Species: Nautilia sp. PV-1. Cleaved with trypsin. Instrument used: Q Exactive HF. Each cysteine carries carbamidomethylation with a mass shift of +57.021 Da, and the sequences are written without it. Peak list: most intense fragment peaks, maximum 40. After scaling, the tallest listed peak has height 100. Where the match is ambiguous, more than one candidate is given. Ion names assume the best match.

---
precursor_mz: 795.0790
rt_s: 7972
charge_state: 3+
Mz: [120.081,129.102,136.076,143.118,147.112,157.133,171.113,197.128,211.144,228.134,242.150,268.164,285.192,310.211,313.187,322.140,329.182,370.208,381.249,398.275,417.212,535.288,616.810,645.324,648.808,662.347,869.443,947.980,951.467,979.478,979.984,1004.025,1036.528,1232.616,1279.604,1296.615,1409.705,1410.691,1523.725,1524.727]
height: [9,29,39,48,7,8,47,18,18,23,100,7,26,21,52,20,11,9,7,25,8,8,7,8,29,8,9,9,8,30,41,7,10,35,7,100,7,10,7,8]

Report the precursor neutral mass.
Applying (m/z − 1.00728) × 3 yields 2382.215 Da.

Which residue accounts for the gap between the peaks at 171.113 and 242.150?
The two peaks differ by 71.037; this matches alanine (A), residue mass 71.037.

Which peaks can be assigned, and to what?
147.112 = y1 +K, 535.288 = y4 +LM[Oxidation]Q, 1296.615 = y10, 648.808 = y10²⁺, 1409.705 = y11 +L, 1523.725 = y12 +N, 869.443 = y14²⁺ +TL, 979.478 = y16²⁺ +GY, 171.113 = b2 +GL, 242.150 = b3 +A, 313.187 = b4 +A, 129.102 = y1-H2O, 1232.616 = y10-CH4SO, 1279.604 = y10-NH3, 616.810 = y10-CH4SO²⁺, 143.118 = a2, 285.192 = a4, 211.144 = internal LP, 228.134 = internal LN, 322.140 = internal GYT, 329.182 = internal TLN, 136.076 = Imm-Y, 979.984 = y16²⁺+i, 1524.727 = y12+i

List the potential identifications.
GLAALGYTLNLPEEDKYLM[Oxidation]QK
ID confidence: 99%

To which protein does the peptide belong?
ATP-dependent zinc metalloprotease FtsH (ftsH, B9L7G5, Nautilia profundicola), residues 463 to 483.

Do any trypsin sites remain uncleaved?
n = 1; after K16.